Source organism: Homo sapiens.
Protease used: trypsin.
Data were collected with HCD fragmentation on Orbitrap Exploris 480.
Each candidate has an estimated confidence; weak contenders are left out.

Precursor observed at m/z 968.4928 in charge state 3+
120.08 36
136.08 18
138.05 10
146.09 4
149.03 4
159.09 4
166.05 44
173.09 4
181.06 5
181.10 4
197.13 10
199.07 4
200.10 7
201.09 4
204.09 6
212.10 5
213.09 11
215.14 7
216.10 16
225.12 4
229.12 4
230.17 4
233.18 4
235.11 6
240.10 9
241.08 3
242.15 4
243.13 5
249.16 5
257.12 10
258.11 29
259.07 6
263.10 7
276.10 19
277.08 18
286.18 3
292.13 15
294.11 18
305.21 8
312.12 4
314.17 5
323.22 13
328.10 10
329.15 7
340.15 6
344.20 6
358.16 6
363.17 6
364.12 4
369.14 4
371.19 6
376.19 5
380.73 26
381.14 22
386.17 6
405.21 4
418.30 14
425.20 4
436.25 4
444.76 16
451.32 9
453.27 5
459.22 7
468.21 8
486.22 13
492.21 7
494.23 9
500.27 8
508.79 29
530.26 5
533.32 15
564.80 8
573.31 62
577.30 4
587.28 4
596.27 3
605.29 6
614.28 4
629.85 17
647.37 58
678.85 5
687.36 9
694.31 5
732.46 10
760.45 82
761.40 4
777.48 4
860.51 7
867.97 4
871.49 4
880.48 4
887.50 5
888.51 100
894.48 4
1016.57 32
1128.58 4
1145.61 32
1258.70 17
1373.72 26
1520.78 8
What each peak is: 166.05 y1 +M(ox), 294.11 y2 +Q, 381.14 y3 +S, 494.23 y4 +L, 694.31 y6 +AE, 418.30 b1 +(tmtpro)-L, 533.32 b2 +D, 647.37 b3 +N, 760.45 b4 +L, 888.51 b5 +Q, 1016.57 b6 +Q, 1145.61 b7 +E, 1258.70 b8 +I, 1373.72 b9 +D, 1520.78 b10 +F, 276.10 y2-H2O, 277.08 y2-NH3, 364.12 y3-NH3, 871.49 b5-NH3, 1128.58 b7-NH3, 732.46 a4, 860.51 a5, 173.09 TA internal, 197.13 LT-H2O internal, 200.10 QA internal, 201.09 AE internal, 215.14 LT internal, 216.10 SQ internal, 225.12 EI-H2O internal, 229.12 ID internal, 235.11 DF-CO internal, 240.10 QE-H2O internal, 242.15 LQ internal, 243.13 EI internal, 257.12 QQ internal, 258.11 QE internal, 263.10 DF internal, 286.18 LTA internal, 292.13 YQ internal, 314.17 AEL internal, 329.15 QAE internal, 340.15 EID-H2O internal, 358.16 EID internal, 363.17 YQA internal, 371.19 QEI internal, 376.19 IDF internal, 386.17 QQE internal, 405.21 LYQ internal, 486.22 QEID internal, 492.21 YQAE internal, 120.08 imm F, 136.08 imm Y, 305.21 whole tag
Peptide: (tmtpro)-LDNLQQEIDFLTALYQAELSQM(ox) (prob. 0.99)
Formula: C122[13C]7H204N28[15N]2O43S
Matched intensity: 68%
Bonds covered: 15 of 21
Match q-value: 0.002
Protein's organism: Homo sapiens
Neutral mass: 2902.457 Da